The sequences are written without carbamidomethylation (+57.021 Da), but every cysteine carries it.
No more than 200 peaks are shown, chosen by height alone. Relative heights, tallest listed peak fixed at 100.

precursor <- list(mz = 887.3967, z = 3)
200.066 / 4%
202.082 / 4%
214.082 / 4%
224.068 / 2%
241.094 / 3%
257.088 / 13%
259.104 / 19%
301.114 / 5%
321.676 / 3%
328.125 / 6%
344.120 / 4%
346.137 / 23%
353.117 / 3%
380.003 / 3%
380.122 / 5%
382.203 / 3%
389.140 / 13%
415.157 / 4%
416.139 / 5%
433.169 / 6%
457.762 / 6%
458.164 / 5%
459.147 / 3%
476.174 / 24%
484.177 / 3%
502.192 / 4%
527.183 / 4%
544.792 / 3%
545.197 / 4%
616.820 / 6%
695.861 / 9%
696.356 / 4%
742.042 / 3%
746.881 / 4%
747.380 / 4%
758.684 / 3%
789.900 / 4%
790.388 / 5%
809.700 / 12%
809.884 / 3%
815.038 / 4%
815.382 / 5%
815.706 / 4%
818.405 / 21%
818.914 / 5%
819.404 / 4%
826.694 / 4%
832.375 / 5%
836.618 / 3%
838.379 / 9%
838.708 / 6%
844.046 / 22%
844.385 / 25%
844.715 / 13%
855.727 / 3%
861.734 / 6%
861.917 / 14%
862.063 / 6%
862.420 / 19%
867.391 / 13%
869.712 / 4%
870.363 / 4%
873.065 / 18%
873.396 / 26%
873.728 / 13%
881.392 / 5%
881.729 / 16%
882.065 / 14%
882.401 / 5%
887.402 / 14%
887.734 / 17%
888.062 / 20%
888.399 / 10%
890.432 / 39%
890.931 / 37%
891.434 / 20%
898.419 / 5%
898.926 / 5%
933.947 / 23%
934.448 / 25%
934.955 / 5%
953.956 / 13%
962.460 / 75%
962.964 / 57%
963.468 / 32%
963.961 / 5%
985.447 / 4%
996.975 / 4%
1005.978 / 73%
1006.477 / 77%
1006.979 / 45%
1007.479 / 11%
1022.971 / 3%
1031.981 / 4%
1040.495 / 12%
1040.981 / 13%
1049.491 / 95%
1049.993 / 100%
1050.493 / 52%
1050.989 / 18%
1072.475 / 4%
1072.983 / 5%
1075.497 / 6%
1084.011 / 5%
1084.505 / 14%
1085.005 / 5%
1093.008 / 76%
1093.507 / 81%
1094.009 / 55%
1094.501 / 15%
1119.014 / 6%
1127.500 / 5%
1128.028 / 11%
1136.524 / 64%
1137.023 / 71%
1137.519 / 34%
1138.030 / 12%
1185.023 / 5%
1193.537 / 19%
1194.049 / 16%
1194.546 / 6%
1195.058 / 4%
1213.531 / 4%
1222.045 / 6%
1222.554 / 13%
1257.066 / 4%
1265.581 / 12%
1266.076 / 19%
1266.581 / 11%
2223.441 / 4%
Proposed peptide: [+43.0058]-SSGNSSSSGSGSGSTSAGSSSPGARRETK 0.99
Modified residues: carbamylation on the N-terminus; Elemental formula: C98H166N38O49; Cleavages seen: 17 of 28; Species: Homo sapiens
Ion assignments:
1049.993  y23 2+ iso1
1049.491  y23 2+
1093.507  y24 2+ iso1
1006.477  y22 2+ iso1
1093.008  y24 2+
962.460  y21 2+
1005.978  y22 2+
1137.023  y25 2+ iso1
1136.524  y25 2+
962.964  y21 2+ iso1
1094.009  y24 2+ iso2
1050.493  y23 2+ iso2
1006.979  y22 2+ iso2
890.432  y19 2+
890.931  y19 2+ iso1
1137.519  y25 2+ iso2
963.468  y21 2+ iso2
844.385  y28 3+ iso1
934.448  y20 2+ iso1
476.174  b5
346.137  internal SGNS
933.947  y20 2+
844.046  y28 3+
818.405  y17 2+
891.434  y19 2+ iso2
888.062  precursor 3+ iso2
1193.537  y26 2+
1266.076  y28 2+ iso1
259.104  internal SGN
862.420  y18 2+ iso1
1050.989  y23 2+ iso3
887.734  precursor 3+ iso1
881.729  precursor-NH3 3+
1194.049  y26 2+ iso1
1084.505  y24-NH3 2+
882.065  precursor-NH3 3+ iso1
861.917  y18 2+
887.402  precursor 3+
389.140  b4
257.088  b3-H2O
1040.981  y23-NH3 2+
953.956  y21-NH3 2+
1222.554  y27 2+ iso1
844.715  y28 3+ iso2
1040.495  y23-H2O 2+
1138.030  y25 2+ iso3
1265.581  y28 2+
1266.581  y28 2+ iso2
1007.479  y22 2+ iso3
888.399  precursor 3+ iso3
695.861  y14 2+
616.820  y12 2+
1222.045  y27 2+
457.762  y8 2+
1194.546  y26 2+ iso2
882.401  precursor-NH3 3+ iso2
881.392  precursor-H2O 3+
818.914  y17 2+ iso1
934.955  y20 2+ iso2
1085.005  y24-NH3 2+ iso1
1084.011  y24-H2O 2+
963.961  y21 2+ iso3
458.164  b5-H2O
1185.023  y26-NH3 2+
996.975  y22-H2O 2+
200.066  b2-H2O
545.197  b6-H2O
1257.066  y28-NH3 2+
202.082  internal NS
815.038  y27 3+
789.900  y16 2+
1213.531  y27-NH3 2+
1195.058  y26 2+ iso3
459.147  b5-NH3
241.094  internal SGN-H2O
809.884  y17-NH3 2+
544.792  y10 2+

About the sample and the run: Material from Homo sapiens was analysed. Recorded for this sample: strain: U2OS; treatment: hydroxyurea; time: 24 h; extract: His10-SUMO-2 conjugate purification (denaturing). Digested with trypsin. Fragmentation technique: HCD.